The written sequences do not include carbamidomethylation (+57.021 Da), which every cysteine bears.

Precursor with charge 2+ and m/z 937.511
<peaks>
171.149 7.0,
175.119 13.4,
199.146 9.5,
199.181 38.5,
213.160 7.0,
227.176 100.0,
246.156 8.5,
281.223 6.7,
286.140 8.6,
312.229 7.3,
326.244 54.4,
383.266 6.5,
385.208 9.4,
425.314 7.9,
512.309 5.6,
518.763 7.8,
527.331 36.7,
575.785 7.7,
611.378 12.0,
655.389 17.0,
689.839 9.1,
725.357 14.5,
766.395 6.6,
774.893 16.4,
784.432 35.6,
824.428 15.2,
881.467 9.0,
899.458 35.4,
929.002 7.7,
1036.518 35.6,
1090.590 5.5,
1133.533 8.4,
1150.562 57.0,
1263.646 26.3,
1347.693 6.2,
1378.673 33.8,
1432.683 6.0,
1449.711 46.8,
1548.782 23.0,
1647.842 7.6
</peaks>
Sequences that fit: {"ILVVADINHDEQPALAR": 0.99}
Modified residues: none
Theoretical neutral mass: 1873.0058 Da
Explained intensity: 96%
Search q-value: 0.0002
Measured neutral mass: 1873.007 Da
Residues whose order the peaks leave open: P13-L15
Peak assignments:
171.15 → internal VV-CO
175.12 → y1
199.15 → internal VV
199.18 → a2
213.16 → internal LV
227.18 → b2
246.16 → y2
286.14 → internal VAD
312.23 → internal LVV
326.24 → b3
383.27 → internal LVVA
385.21 → internal VVAD
425.31 → b4
518.76 → y9^2
527.33 → y5
575.79 → y10^2
611.38 → b6
655.39 → y6
689.84 → y12^2
725.36 → y13^2
774.89 → y14^2
784.43 → y7
824.43 → y15^2
899.46 → y8
929.00 → precursor-NH3^2
1036.52 → y9
1090.59 → b10
1133.53 → y10-NH3
1150.56 → y10
1263.65 → y11
1347.69 → b12
1378.67 → y12
1432.68 → y13-NH3
1449.71 → y13
1548.78 → y14
1647.84 → y15

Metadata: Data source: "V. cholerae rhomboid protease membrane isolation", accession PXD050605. The analysed material came from Vibrio cholerae O1 biovar El Tor str. N16961. The sample: strain: N16961; material: membrane fraction; fraction: gel band 10. The proteins had been digested by trypsin. The mass spectrometer was Orbitrap Fusion Lumos.